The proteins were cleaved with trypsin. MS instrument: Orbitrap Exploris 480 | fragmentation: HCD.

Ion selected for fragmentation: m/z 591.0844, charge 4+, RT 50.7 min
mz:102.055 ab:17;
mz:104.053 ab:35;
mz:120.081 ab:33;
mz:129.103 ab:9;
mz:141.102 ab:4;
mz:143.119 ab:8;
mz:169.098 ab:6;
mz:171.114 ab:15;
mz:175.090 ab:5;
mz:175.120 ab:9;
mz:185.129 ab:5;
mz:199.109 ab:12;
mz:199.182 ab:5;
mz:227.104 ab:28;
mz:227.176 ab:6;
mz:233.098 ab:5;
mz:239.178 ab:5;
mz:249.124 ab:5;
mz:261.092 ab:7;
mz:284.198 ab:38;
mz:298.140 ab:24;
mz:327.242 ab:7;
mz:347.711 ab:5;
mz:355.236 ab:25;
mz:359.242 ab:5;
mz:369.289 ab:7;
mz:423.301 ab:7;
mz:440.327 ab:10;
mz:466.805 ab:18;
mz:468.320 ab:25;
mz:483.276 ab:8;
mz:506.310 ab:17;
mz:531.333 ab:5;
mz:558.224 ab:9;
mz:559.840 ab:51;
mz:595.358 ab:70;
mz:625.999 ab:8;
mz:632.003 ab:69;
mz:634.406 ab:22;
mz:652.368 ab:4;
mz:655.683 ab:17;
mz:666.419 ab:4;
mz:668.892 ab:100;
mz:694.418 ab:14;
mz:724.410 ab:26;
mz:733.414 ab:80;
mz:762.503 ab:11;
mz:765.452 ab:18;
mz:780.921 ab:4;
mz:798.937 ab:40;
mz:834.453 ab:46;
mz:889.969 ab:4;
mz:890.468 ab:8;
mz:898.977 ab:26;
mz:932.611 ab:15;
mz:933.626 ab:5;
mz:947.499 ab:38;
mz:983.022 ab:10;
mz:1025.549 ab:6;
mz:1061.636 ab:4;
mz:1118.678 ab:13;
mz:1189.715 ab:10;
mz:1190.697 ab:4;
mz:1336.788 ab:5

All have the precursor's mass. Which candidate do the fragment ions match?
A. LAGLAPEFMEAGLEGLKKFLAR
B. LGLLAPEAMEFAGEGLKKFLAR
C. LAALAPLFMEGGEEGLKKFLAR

B
Matches (b and y ions) = 12 for A, 28 for B and 11 for C.

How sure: confident, 99%
Annotated peaks:
102.055: immonium E
104.053: immonium M
120.081: immonium F
141.102: AP-CO internal
143.119: a2
169.098: AP internal
171.114: b2
175.120: y1
185.129: LA internal
199.109: PE-CO internal
199.182: LL-CO internal
227.104: PE internal
227.176: LL internal
233.098: ME-CO internal
261.092: ME internal
284.198: b3
298.140: APE internal
355.236: GLLA internal
359.242: y3
440.327: a5
466.805: y8²⁺
468.320: b5
506.310: y4
531.333: y9²⁺
558.224: PEAME internal
559.840: y10²⁺
595.358: y11²⁺
632.003: y17³⁺
634.406: y5
655.683: y18³⁺
666.419: a7
668.892: y12²⁺
694.418: b7
724.410: y13-H2O²⁺
733.414: y13²⁺
762.503: y6
765.452: b8
798.937: y14²⁺
834.453: y15²⁺
889.969: y16-H2O²⁺
890.468: y16-NH3²⁺
898.977: y16²⁺
932.611: y8
947.499: y17²⁺
983.022: y18²⁺
1025.549: b10
1118.678: y10
1189.715: y11
1336.788: y12